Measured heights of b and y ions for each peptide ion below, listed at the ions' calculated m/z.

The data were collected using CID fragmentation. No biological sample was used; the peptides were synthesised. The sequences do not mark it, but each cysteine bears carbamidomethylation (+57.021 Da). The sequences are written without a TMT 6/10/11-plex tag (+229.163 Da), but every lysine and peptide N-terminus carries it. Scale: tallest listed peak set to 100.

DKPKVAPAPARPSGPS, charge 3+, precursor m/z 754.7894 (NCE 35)
345.1971   12.70% = b1
351.7312   3.18% = b2^2
384.7036   1.59% = y8^2
444.2089   6.35% = y5
578.8865   28.59% = b4^2
600.3100   1.59% = y6
628.4207   52.40% = b5^2
663.9393   100.00% = b6^2
671.3471   3.18% = y7
702.4550   33.33% = b2
712.4656   6.35% = b7^2
732.4302   6.35% = y13^2
747.9842   1.59% = b8^2
768.3999   14.29% = y8
780.9566   27.00% = y14^2
832.0291   7.94% = b10^2
839.4370   4.76% = y9
910.0797   11.11% = b11^2
936.4897   71.43% = y10
959.5856   61.90% = y15^2
1002.1221   1.59% = b13^2
1007.5269   27.00% = y11
1030.6328   4.76% = b14^2
1106.5953   7.94% = y12
1326.8712   1.59% = b6
1560.9059   1.59% = y14

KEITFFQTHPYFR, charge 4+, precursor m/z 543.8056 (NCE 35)
175.1190   4.00% = y1
291.6554   12.00% = y4^2
294.2177   2.00% = b1^2
322.1874   5.00% = y2
358.7390   9.00% = b2^2
360.1848   7.00% = y5^2
410.7086   2.00% = y6^2
414.8733   2.00% = y9^3
415.2810   6.00% = b3^2
448.5559   1.00% = y10^3
465.8049   18.99% = b4^2
474.7379   2.00% = y7^2
485.2507   14.00% = y3
486.2506   8.00% = y11^3
529.2648   14.00% = y12^3
530.9730   30.00% = b9^3
548.2722   1.00% = y8^2
563.3239   2.00% = b10^3
582.3035   100.00% = y4
587.4281   3.00% = b1
612.8733   17.00% = b6^2
617.6783   5.00% = b11^3
621.8063   5.00% = y9^2
666.7012   9.00% = b12^3
672.3302   47.00% = y10^2
676.9026   48.00% = b7^2
719.3624   29.00% = y5
727.4264   62.99% = b8^2
728.8723   13.00% = y11^2
795.9559   8.00% = b9^2
820.4100   6.00% = y6
930.6024   4.00% = b4
948.4686   2.00% = y7

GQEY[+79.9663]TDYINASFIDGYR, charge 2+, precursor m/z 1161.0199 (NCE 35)
395.2037   52.98% = y3
415.2502   5.00% = b2
510.2307   6.00% = y4
544.2928   10.00% = b3
578.2933   1.00% = y10^2
623.3148   6.00% = y5
717.3384   3.00% = y12^2
767.8622   2.00% = y13^2
770.3832   13.00% = y6
787.3225   8.00% = b4
857.4152   18.99% = y7
888.3702   6.00% = b5
889.3771   5.00% = y14^2
928.4523   20.00% = y8
1003.3971   100.00% = b6
1017.9277   3.00% = y16^2
1042.4952   38.99% = y9
1166.4604   9.00% = b7
1279.5446   32.01% = b8
1318.6426   87.99% = y11
1393.5874   18.99% = b9
1433.6696   6.00% = y12
1464.6245   17.00% = b10
1534.7173   10.00% = y13
1551.6566   2.00% = b11
1698.7250   4.00% = b12
1777.7469   6.00% = y14
1811.8091   8.00% = b13
1926.8361   54.98% = b14
1983.8574   1.00% = b15

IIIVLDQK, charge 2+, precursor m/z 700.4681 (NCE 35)
343.2543   12.37% = b1
376.2757   12.37% = y1
456.3383   5.15% = b2
472.8026   1.03% = y6^2
504.3343   16.49% = y2
529.3445   1.03% = y7^2
569.4224   7.21% = b3
619.3613   4.12% = y3
668.4908   100.00% = b4
732.4453   7.21% = y4
781.5749   4.12% = b5
831.5137   6.19% = y5
896.6018   16.49% = b6
944.5978   7.21% = y6
1024.6604   3.09% = b7
1057.6819   11.34% = y7

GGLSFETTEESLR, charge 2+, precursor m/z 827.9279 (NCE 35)
288.2030   3.85% = y2
344.2131   15.38% = b2
375.2350   61.52% = y3
457.2972   19.23% = b3
504.2776   94.24% = y4
544.3292   38.45% = b4
556.2669   3.85% = y9^2
599.7830   7.69% = y10^2
633.3203   19.23% = y5
656.3250   11.54% = y11^2
684.8357   3.85% = y12^2
691.3976   46.14% = b5
734.3679   21.15% = y6
820.4402   96.14% = b6
835.4156   53.86% = y7
921.4879   44.24% = b7
964.4582   23.07% = y8
1022.5356   38.45% = b8
1111.5266   28.86% = y9
1151.5781   100.00% = b9
1198.5586   26.93% = y10
1280.6207   84.62% = b10
1311.6427   3.85% = y11
1367.6528   28.86% = b11
1368.6642   26.93% = y12
1480.7368   26.93% = b12

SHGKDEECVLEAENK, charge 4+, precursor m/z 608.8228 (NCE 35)
467.8993   7.14% = b8^3
492.2874   17.86% = b5^2
619.3613   60.69% = y3
621.3300   14.28% = b7^2
690.3984   35.72% = y4
701.3453   10.71% = b8^2
750.8795   100.00% = b9^2
807.4215   32.15% = b10^2
819.4410   17.86% = y5
871.9428   32.15% = b11^2
907.4614   14.28% = b12^2
932.5250   3.57% = y6
971.9827   3.57% = b13^2

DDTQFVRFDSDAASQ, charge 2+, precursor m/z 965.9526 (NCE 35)
345.1971   14.00% = b1
460.2241   18.01% = b2
546.2878   4.00% = b7^2
561.2718   3.00% = b3
578.2416   3.00% = y6
619.8220   2.00% = b8^2
677.3354   52.98% = b9^2
685.8204   1.00% = y12^2
689.3303   6.00% = b4
720.8515   6.00% = b10^2
736.3442   2.00% = y13^2
778.3649   100.00% = b11^2
793.8577   5.00% = y14^2
813.8835   13.00% = b12^2
836.3987   18.99% = b5
840.3370   4.00% = y8
849.4020   28.00% = b13^2
892.9181   79.98% = b14^2
935.4672   18.99% = b6
996.4381   5.00% = y9
1091.5682   3.00% = b7
1095.5065   3.00% = y10
1238.6367   2.00% = b8
1242.5750   3.00% = y11
1353.6637   8.00% = b9
1370.6335   2.00% = y12
1440.6957   1.00% = b10
1471.6812   18.01% = y13
1555.7227   2.00% = b11
1586.7081   14.00% = y14
1697.7969   1.00% = b13

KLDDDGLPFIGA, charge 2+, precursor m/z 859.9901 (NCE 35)
407.2289   1.00% = y4
504.2816   17.00% = y5
551.8109   6.00% = b6^2
587.4281   3.00% = b1
608.3529   28.00% = b7^2
656.8793   13.00% = b8^2
674.3872   2.00% = y7
700.5121   4.00% = b2
730.4135   100.00% = b9^2
786.9555   75.00% = b10^2
789.4141   2.00% = y8
815.5391   48.00% = b3
904.4411   2.00% = y9
930.5660   11.00% = b4
1045.5930   22.00% = b5
1102.6145   3.00% = b6
1215.6985   48.00% = b7
1459.8197   2.00% = b9

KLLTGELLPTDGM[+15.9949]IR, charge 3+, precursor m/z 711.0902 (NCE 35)
350.7597   5.00% = b2^2
403.1973   2.50% = y7^2
407.3018   7.50% = b3^2
457.8256   5.00% = b4^2
486.3363   5.00% = b5^2
492.2599   12.50% = y4
550.8576   27.49% = b6^2
607.2868   82.52% = y5
663.9417   100.00% = b8^2
805.3873   42.50% = y7
820.5054   27.49% = b11^2
918.4713   7.50% = y8
1031.5554   2.50% = y9
1213.7920   2.50% = b7
1326.8761   5.00% = b8

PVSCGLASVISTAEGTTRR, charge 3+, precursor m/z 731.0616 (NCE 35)
295.6721   50.00% = y5^2
327.2230   2.94% = b1
331.2201   8.83% = y2
360.1934   2.94% = y6^2
395.7119   5.88% = y7^2
426.2914   35.30% = b2
432.2677   2.94% = y3
446.2358   11.77% = y8^2
489.7518   41.19% = y9^2
513.3234   23.54% = b3
533.3154   8.83% = y4
546.2938   29.42% = y10^2
590.3369   26.46% = y5
595.8280   14.71% = y11^2
639.3441   35.30% = y12^2
673.3541   47.07% = b4
674.8626   47.07% = y13^2
719.3795   100.00% = y6
759.9153   23.54% = y15^2
790.4166   17.65% = y7
839.9307   23.54% = y16^2
843.4596   47.07% = b6
883.4467   64.70% = y17^2
891.4643   38.23% = y8
914.4967   41.19% = b7
932.9809   32.35% = y18^2
978.4963   23.54% = y9
1001.5287   32.35% = b8
1009.0329   94.14% = b18^2
1091.5803   5.88% = y10
1100.5972   17.65% = b9
1213.6812   17.65% = b10
1300.7133   2.94% = b11
1601.8406   14.71% = b14

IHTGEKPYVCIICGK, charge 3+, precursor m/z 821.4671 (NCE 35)
343.2543   38.89% = b1
376.2757   33.33% = y1
433.2972   33.33% = y2
480.3132   22.22% = b2
490.2669   11.11% = y6^2
562.8450   88.87% = b6^2
581.3608   11.11% = b3
593.3278   94.43% = y3
638.3823   5.55% = b4
669.8592   11.11% = y9^2
692.9031   55.57% = b8^2
706.4119   77.78% = y4
742.4373   61.13% = b9^2
767.4249   100.00% = b5
848.4882   83.35% = y10^2
878.9946   94.43% = b11^2
913.0095   11.11% = y11^2
935.5367   88.87% = b12^2
941.5202   61.13% = y12^2
979.5266   66.65% = y6
992.0440   61.13% = y13^2
1015.5520   16.66% = b13^2
1044.0627   22.22% = b14^2
1060.5735   77.78% = y14^2
1078.5951   22.22% = y7
1124.6829   16.66% = b6
1241.6583   5.55% = y8
1338.7112   44.43% = y9
1483.8673   5.55% = b9

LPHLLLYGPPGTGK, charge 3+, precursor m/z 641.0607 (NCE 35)
289.1866   11.00% = b3^2
343.2543   2.00% = b1
344.7132   9.00% = y5^2
345.7286   23.00% = b4^2
376.2757   3.00% = y1
393.2396   100.00% = y6^2
402.2707   48.00% = b5^2
421.7503   10.00% = y7^2
433.2972   13.00% = y2
440.3070   1.00% = b2
458.8127   50.00% = b6^2
503.2820   4.00% = y8^2
534.3448   5.00% = y3
540.3444   27.00% = b7^2
559.8240   6.00% = y9^2
568.8551   68.99% = b8^2
577.3660   9.00% = b3
591.3663   9.00% = y4
616.3660   3.00% = y10^2
617.3815   12.00% = b9^2
688.4191   25.00% = y5
690.4500   5.00% = b4
694.4186   3.00% = b11^2
744.9424   11.00% = b12^2
773.4532   1.00% = b13^2
785.4719   42.99% = y6
803.5341   5.00% = b5
842.4933   38.99% = y7
916.6182   7.00% = b6
1005.5566   12.00% = y8
1079.6815   8.00% = b7
1118.6407   3.00% = y9
1136.7029   28.00% = b8

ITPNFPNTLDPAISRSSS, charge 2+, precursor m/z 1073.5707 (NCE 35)
343.2543   2.00% = b1
444.3019   4.00% = b2
516.7697   1.00% = y10^2
523.2471   1.00% = y5
541.3547   1.00% = b3
636.3311   2.00% = y6
655.3976   3.00% = b4
746.3755   2.00% = y14^2
802.4661   5.00% = b5
803.3970   6.00% = y15^2
804.4210   100.00% = y8
851.9234   2.00% = y16^2
899.5188   5.00% = b6
902.4472   5.00% = y17^2
919.4479   3.00% = y9
934.0174   6.00% = b15^2
977.5334   5.00% = b16^2
1013.5618   6.00% = b7
1021.0494   42.99% = b17^2
1032.5320   8.00% = y10
1114.6094   2.00% = b8
1227.6935   3.00% = b9
1342.7205   79.00% = b10
1344.6754   7.00% = y13
1491.7438   1.00% = y14
1510.8103   1.00% = b12
1623.8944   1.00% = b13
1702.8395   7.00% = y16
1803.8872   5.00% = y17

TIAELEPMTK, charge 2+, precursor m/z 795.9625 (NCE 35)
331.2179   12.00% = b1
376.2757   12.00% = y1
444.3019   14.00% = b2
477.3234   8.00% = y2
515.3391   14.00% = b3
608.3639   2.00% = y3
644.3817   33.01% = b4
705.4167   100.00% = y4
757.4657   27.00% = b5
834.4592   18.01% = y5
886.5083   68.02% = b6
947.5433   21.00% = y6
983.5611   2.00% = b7
1076.5859   12.00% = y7
1114.6016   4.00% = b8
1147.6230   20.00% = y8
1215.6493   5.00% = b9
1260.7070   9.00% = y9